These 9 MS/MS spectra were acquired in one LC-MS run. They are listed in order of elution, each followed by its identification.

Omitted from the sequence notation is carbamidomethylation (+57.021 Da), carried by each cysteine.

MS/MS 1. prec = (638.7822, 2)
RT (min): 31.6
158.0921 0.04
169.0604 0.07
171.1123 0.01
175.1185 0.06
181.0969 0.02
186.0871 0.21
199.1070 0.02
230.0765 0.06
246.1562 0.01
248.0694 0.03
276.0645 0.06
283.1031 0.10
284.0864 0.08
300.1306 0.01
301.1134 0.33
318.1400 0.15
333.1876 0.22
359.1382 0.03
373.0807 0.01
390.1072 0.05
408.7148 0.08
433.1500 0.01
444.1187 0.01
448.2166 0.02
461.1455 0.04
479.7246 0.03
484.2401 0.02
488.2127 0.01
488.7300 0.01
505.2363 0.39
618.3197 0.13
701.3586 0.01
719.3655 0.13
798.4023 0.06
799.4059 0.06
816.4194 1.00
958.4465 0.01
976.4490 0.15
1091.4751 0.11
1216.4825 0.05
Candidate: ANDCPTIGDSAR, near certain, 99%
Modified residues: only the fixed ones
Order taken from the database: A1-N2
Ion assignments: 158.09 = a2; 169.06 = b2-NH3; 171.11 = IG internal; 175.12 = y1; 181.10 = PT-H2O internal; 186.09 = b2; 199.11 = PT internal; 230.08 = ND internal; 246.16 = y2; 248.07 = DC-CO internal; 276.06 = DC internal; 283.10 = b3-H2O; 284.09 = b3-NH3; 301.11 = b3; 333.19 = y3; 359.14 = CPT internal; 390.11 = NDC internal; 408.71 = y8²⁺; 433.15 = a4; 444.12 = b4-NH3; 448.22 = y4; 461.15 = b4; 479.72 = y9-H2O²⁺; 484.24 = PTIGD internal; 488.21 = y5-NH3; 488.73 = y9²⁺; 505.24 = y5; 618.32 = y6; 701.36 = y7-H2O; 719.37 = y7; 798.40 = y8-H2O; 816.42 = y8; 958.45 = y9-H2O; 976.45 = y9; 1091.48 = y10

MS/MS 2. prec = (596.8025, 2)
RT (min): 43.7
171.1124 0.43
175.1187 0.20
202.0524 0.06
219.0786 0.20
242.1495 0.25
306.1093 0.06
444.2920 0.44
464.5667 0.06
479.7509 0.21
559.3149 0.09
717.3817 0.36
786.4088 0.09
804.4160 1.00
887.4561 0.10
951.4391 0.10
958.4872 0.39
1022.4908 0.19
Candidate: AVAM[Oxidation]SGTDGLVR, near certain, 99%
Modified residues: oxidation on M4
Order taken from the database: A1-V2, G6-T7, G9-V11
Ion assignments: 171.11 = b2; 175.12 = y1; 219.08 = AM[Oxidation] internal; 242.15 = b3; 306.11 = AM[Oxidation]S internal; 444.29 = y4; 559.31 = y5; 717.38 = y7; 786.41 = y8-H2O; 804.42 = y8; 887.46 = y9-CH4SO; 958.49 = y10-CH4SO; 1022.49 = y10

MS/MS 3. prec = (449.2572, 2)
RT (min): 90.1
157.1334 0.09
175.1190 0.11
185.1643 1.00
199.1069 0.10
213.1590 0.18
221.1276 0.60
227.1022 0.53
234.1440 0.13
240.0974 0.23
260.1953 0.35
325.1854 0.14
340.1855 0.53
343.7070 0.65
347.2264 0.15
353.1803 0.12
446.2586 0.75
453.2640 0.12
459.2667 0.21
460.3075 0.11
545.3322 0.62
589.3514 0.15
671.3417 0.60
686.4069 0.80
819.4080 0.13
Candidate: [Gln->pyro-Glu]-QQIVGELK, very likely, 95%
Modified residues: cyclisation to pyroglutamate on the N-terminus
Order taken from the database: Q1-Q2, G5-E6, L7-K8
Ion assignments: 240.10 = b2; 260.20 = y2; 325.19 = a3; 353.18 = b3; 446.26 = y4; 545.33 = y5

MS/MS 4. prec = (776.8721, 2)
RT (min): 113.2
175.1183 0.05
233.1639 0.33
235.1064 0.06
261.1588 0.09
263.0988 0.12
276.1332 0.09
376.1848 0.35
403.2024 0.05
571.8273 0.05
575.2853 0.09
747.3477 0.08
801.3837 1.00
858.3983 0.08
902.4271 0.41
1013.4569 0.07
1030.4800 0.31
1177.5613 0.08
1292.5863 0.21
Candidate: IFDFQTPETAGGNR, near certain, 99%
Modified residues: none
Order taken from the database: I1-F2, P7-E8, T9-A10, G11-N13
Ion assignments: 175.12 = y1; 233.16 = a2; 261.16 = b2; 276.13 = FQ internal; 376.18 = b3; 403.20 = y4; 575.29 = y6; 801.38 = y8; 902.43 = y9; 1013.46 = y10-NH3; 1030.48 = y10; 1177.56 = y11; 1292.59 = y12

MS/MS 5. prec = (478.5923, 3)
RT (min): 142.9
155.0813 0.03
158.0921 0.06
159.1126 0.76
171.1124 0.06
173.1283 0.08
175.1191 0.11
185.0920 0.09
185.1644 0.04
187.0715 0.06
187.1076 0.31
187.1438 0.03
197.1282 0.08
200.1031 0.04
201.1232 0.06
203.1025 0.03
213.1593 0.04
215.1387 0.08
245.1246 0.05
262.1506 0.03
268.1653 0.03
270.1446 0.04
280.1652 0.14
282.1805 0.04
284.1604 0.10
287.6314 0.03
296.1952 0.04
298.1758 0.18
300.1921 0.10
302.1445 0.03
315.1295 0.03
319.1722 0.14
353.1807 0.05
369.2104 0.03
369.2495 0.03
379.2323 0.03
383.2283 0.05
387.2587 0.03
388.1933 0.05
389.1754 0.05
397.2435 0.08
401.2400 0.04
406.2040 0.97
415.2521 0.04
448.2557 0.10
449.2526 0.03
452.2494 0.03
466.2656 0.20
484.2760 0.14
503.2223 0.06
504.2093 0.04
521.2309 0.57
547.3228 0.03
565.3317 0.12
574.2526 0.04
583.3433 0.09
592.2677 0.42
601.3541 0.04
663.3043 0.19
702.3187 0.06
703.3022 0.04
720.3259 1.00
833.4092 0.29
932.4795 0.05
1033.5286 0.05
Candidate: SVITTVVGAADSASR, near certain, 98%
Modified residues: none
Order taken from the database: S1-V2, V7-A13
Ion assignments: 158.09 = y1-NH3; 159.11 = a2; 175.12 = y1; 187.11 = b2; 200.10 = GAA internal; 245.12 = y2-NH3; 262.15 = y2; 282.18 = b3-H2O; 300.19 = b3; 315.13 = GAAD internal; 383.23 = b4-H2O; 401.24 = b4; 415.25 = VITT internal; 484.28 = b5-H2O; 583.34 = b6-H2O; 601.35 = b6; 833.41 = y9; 932.48 = y10; 1033.53 = y11

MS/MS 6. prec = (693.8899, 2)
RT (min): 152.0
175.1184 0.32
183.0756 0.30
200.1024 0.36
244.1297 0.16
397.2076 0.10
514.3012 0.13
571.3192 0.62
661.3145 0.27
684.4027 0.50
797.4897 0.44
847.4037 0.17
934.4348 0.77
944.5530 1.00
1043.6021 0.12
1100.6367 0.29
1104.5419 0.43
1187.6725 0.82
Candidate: AQSGVFLIGPLER, near certain, 99%
Modified residues: none
Order taken from the database: A1-Q2, G4-V5, P10-E12
Ion assignments: 175.12 = y1; 183.08 = b2-NH3; 200.10 = b2; 244.13 = SGV internal; 397.21 = GPLE internal; 514.30 = y4; 571.32 = y5; 684.40 = y6; 797.49 = y7; 944.55 = y8; 1100.64 = y10; 1187.67 = y11

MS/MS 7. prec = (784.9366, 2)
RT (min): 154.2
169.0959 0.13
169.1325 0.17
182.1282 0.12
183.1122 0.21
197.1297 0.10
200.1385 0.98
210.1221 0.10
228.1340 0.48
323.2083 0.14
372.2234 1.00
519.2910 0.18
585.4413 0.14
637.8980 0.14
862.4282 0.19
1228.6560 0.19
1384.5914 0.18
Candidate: QVIGPVLDVEFPAGK, very likely, 90%
Modified residues: none
Order taken from the database: Q1-V2, G4-L7, D8-E10, P12-K15
Ion assignments: 169.10 = PA internal; 169.13 = PV-CO internal; 197.13 = PV internal; 200.14 = a2; 210.12 = b2-H2O; 228.13 = b2; 323.21 = b3-H2O; 372.22 = y4; 519.29 = y5; 862.43 = y8; 1228.66 = y12

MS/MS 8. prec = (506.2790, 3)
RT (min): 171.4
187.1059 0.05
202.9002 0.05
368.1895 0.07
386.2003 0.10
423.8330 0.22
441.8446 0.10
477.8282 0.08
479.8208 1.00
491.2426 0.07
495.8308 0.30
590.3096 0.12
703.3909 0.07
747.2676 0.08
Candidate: VSAAGVVETLVESGAK, very likely, 90%
Modified residues: none
Order taken from the database: V1-S2, A3-G5, V6-T9, E12-K16
Ion assignments: 187.11 = b2; 368.19 = b5-H2O; 386.20 = b5; 491.24 = y5; 590.31 = y6; 703.39 = y7

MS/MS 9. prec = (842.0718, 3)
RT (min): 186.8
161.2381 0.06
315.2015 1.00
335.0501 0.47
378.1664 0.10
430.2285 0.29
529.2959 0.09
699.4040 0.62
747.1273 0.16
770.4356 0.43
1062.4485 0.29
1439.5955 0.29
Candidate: AGAEGFNAASGEYVDMLAAGIVDPAK, very likely, 90%
Modified residues: none
Order taken from the database: A1-E12, Y13-D15, M16-A18, G20-I21, P24-K26
Ion assignments: 315.20 = y3; 378.17 = YVD internal; 430.23 = y4; 529.30 = y5; 699.40 = y7; 770.44 = y8; 1062.45 = b12; 1439.60 = b15

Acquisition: Protease for the digest: trypsin. Spectra were acquired on Q Exactive.